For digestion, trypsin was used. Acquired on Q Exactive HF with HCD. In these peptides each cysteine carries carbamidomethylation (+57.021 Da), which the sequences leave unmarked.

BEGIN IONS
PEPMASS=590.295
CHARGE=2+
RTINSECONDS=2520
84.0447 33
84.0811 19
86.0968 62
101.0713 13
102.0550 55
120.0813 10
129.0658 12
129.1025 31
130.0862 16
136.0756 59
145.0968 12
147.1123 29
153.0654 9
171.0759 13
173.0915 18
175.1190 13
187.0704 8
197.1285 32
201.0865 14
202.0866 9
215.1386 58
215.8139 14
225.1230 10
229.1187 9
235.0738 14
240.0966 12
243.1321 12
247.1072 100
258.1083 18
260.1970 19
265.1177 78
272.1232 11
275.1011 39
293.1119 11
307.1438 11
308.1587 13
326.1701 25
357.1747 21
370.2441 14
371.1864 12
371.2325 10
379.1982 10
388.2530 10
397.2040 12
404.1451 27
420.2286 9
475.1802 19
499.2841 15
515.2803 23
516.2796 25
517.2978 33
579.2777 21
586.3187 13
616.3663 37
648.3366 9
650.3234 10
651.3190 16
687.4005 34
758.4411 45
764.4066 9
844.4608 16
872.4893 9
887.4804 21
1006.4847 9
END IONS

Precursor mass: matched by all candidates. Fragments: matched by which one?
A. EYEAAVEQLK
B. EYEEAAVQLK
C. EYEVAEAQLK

Selected: A, EYEAAVEQLK.

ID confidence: 90%
Assigned peaks: 84.04: imm(E-18), 84.08: imm(K-17), 86.10: imm(L/I), 101.07: imm(Q), 102.06: a1, 129.10: y1-18, 130.09: y1-17, 136.08: imm(Y), 147.11: y1, 173.09: int. EA-28, 201.09: int. EA, 229.12: int. VE, 240.10: int. EQ-18, 258.11: int. EQ, 260.20: y2, 265.12: a2, 272.12: int. EAA, 275.10: b2-18, 293.11: b2, 357.17: int. VEQ, 370.24: y3-18, 371.23: y3-17, 388.25: y3, 404.15: b3-18, 475.18: b4-18, 499.28: y4-18, 517.30: y4, 616.37: y5, 687.40: y6, 758.44: y7, 887.48: y8